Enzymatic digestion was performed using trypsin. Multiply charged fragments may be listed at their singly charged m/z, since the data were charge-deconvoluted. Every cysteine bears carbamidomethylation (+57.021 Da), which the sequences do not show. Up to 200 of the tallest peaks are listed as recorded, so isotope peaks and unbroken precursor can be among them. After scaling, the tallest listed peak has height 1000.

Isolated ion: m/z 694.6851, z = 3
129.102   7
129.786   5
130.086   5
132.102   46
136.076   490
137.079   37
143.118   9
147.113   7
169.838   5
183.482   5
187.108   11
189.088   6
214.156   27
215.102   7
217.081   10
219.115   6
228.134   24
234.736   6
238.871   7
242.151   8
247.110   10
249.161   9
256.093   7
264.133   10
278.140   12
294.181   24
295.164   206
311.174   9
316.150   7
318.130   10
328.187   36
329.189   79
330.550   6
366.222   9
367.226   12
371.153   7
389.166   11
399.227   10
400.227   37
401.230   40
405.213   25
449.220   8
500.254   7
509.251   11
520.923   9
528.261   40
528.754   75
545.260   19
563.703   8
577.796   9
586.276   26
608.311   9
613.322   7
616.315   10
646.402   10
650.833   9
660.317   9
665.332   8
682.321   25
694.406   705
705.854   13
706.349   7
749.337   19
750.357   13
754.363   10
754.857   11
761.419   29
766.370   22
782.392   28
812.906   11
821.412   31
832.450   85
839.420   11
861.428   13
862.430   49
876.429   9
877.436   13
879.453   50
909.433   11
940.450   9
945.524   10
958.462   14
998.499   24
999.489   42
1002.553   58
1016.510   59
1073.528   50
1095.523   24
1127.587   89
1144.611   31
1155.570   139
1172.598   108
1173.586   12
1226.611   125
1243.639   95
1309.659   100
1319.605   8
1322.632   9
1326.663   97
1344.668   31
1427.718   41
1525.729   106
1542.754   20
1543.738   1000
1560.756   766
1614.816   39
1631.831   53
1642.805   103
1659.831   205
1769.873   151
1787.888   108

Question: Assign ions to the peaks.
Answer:
132.10: y1
136.08: Y immonium
137.08: Y immonium iso1
187.11: int. DV-CO
189.09: int. TD-CO
214.16: a2
215.10: int. DV
217.08: int. TD
228.13: int. VQ
242.15: b2
295.16: y2
311.17: b3-H2O
316.15: int. TDV
318.13: int. TTD
389.17: int. ATTD
405.21: y3-H2O
449.22: b4-NH3
528.26: b9-H2O++
528.75: b9-NH3++
577.80: b10-H2O++
586.28: b5-NH3
613.32: b11-H2O++
749.34: b6-NH3
766.37: b6
821.41: y7-H2O
839.42: y7
861.43: b7-H2O
862.43: b7-NH3
877.44: y15++
879.45: b7
998.50: b8-H2O
999.49: b8-NH3
1016.51: b8
1073.53: b9
1144.61: a10
1155.57: b10-NH3
1172.60: b10
1226.61: b11-NH3
1243.64: b11
1326.66: b12-H2O
1344.67: b12
1427.72: b13-H2O
1542.75: b14-H2O
1543.74: b14-NH3
1560.76: b14
1631.83: a15
1642.81: b15-NH3
1659.83: b15
1769.87: b16-H2O
1787.89: b16

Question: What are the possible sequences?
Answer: QLSHHYLHGVATTDVQYL [99%]

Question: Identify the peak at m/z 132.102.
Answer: m/z: 132.102 | Ion: y1 | Description: the last residue (L), charge 1+